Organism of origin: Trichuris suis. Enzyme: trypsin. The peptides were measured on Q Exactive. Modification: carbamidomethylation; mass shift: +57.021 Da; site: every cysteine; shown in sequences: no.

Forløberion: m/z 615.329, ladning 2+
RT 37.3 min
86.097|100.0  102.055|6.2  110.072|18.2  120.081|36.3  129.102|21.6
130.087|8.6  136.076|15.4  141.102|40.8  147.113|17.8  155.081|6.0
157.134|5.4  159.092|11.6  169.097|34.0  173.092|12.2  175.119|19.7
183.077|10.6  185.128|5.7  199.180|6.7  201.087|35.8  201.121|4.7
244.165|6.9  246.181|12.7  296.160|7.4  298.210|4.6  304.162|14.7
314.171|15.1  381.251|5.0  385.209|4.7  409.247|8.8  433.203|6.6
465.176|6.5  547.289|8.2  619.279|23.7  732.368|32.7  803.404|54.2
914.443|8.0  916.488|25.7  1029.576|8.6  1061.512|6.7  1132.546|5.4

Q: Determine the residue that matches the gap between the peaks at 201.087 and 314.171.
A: The interval measures 113.084 and matches leucine or isoleucine (L/I), residue mass 113.084.

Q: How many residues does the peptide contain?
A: The peptide is 10 residues long.

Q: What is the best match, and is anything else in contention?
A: EALLALWEER [99%]

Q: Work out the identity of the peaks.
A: 86.097 is imm(L/I) | 102.055 is a(1)+ | 157.134 is internal AL-CO | 159.092 is imm(W) | 173.092 is a(2)+ | 175.119 is y(1)+ | 183.077 is b(2)-H2O+ | 185.128 is internal AL | 201.087 is b(2)+ | 296.160 is b(3)-H2O+ | 298.210 is internal ALL | 304.162 is y(2)+ | 314.171 is b(3)+ | 409.247 is b(4)-H2O+ | 433.203 is y(3)+ | 619.279 is y(4)+ | 732.368 is y(5)+ | 803.404 is y(6)+ | 916.488 is y(7)+ | 1029.576 is y(8)+

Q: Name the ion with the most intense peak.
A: m/z 86.097 is assigned as imm(L/I), that is, the immonium ion of leucine or isoleucine.

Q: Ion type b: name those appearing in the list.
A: b2 and b3.

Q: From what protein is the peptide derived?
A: SH3 domain-containing protein (M513_10304, A0A085LV24), residues 342 to 351.